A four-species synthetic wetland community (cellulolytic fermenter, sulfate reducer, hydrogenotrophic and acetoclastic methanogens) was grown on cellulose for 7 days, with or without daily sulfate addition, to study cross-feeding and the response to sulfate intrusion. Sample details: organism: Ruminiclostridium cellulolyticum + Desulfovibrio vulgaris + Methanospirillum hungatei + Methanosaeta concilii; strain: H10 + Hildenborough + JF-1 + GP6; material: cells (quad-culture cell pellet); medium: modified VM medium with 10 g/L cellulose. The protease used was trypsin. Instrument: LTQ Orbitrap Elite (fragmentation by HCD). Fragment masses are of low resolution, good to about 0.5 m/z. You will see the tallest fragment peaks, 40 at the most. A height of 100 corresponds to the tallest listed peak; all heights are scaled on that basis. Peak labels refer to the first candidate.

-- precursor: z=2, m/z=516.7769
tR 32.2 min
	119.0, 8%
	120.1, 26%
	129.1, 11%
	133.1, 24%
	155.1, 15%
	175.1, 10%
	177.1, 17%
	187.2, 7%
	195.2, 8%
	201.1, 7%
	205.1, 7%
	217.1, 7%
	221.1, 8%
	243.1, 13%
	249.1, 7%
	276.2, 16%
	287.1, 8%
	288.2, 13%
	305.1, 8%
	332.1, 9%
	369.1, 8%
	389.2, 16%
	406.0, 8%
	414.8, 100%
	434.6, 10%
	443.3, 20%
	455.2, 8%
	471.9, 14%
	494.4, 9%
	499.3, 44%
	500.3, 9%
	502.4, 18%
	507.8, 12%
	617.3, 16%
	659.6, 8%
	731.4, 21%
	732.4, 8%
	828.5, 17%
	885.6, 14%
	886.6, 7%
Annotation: [(175.1, "y1"), (276.2, "y2"), (389.2, "y3"), (502.4, "y4"), (617.3, "y5"), (731.4, "y6"), (828.5, "y7"), (414.8, "y7(2+)"), (885.6, "y8"), (443.3, "y8(2+)"), (205.1, "b2"), (187.2, "b2-18"), (177.1, "a2"), (507.8, "precursor-18(2+)"), (732.4, "y6 13C"), (886.6, "y8 13C")]
Peptide matches:
1) FGPNDLITR | 99%
Molecular formula: C46H73N13O14; Monoisotopic mass: 1031.5400 Da; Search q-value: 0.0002; Organism: Ruminiclostridium cellulolyticum